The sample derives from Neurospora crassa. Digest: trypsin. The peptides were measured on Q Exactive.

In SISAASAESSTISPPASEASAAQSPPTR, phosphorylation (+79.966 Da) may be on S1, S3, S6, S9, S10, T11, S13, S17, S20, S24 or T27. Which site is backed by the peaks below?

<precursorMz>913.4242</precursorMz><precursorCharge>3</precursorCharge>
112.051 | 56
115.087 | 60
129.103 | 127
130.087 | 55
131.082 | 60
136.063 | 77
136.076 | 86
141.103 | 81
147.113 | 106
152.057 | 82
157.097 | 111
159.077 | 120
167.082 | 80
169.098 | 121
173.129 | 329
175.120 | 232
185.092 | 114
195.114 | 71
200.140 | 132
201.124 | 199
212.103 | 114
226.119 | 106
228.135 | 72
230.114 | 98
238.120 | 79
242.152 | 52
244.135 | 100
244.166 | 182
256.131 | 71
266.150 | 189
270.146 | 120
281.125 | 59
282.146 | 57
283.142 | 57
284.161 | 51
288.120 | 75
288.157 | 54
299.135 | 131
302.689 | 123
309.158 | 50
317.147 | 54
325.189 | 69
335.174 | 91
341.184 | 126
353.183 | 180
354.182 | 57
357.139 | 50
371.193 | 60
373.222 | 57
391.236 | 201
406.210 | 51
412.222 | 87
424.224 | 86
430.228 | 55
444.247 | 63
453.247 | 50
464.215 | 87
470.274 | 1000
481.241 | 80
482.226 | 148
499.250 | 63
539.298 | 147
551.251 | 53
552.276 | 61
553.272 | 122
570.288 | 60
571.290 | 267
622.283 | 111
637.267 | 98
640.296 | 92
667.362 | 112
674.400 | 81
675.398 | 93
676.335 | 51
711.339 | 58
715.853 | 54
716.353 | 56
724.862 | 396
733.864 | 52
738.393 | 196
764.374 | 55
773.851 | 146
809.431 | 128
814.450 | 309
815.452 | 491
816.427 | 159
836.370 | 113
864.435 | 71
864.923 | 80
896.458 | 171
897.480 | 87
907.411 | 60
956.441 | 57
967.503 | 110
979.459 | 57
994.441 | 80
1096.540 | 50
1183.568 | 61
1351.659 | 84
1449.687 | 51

Checked against y3 at 373.222 and y4 at 470.274: S24 fits, no fit for T27. What is seen for y5 at 637.267 and y7 at 836.370 fits S24 and does not fit S20. The fragment evidence, y5 at 637.267, y7 at 836.370 and y9 at 994.441, agrees with S24 but not with S17. The peptide is SISAASAESSTISPPASEASAAQS[Phospho]PPTR, with the modification on S24.

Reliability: confident, 99%
Peak annotations: a2 at 173.129, y1 at 175.120, b2 at 201.124, int(SAA-H2O) at 212.103, int(SAA) at 230.114, int(PAS-H2O) at 238.120, int(PAS) at 256.131, int(PPA) at 266.150, b3-H2O at 270.146, int(SPP) at 282.146, int(SAE) at 288.120, b3 at 288.157, int(SAAS) at 317.147, b4-H2O at 341.184, int(SPPA) at 353.183, y3 at 373.222, b5-H2O at 412.222, b5 at 430.228, y4-NH3 at 453.247, y4 at 470.274, int(PPASE) at 482.226, b6-H2O at 499.250, y5-H3PO4 at 539.298, b7-H2O at 570.288, y5 at 637.267, y6-H3PO4 at 667.362, y14-H3PO4++ at 676.335, y15-H3PO4++ at 724.862, y7-H3PO4 at 738.393, y15++ at 773.851, y8-H3PO4 at 809.431, y7 at 836.370, y9-H3PO4 at 896.458, y8 at 907.411, y10-H3PO4 at 967.503, y9 at 994.441, y11-H3PO4 at 1096.540, y12-H3PO4 at 1183.568, y14-H3PO4 at 1351.659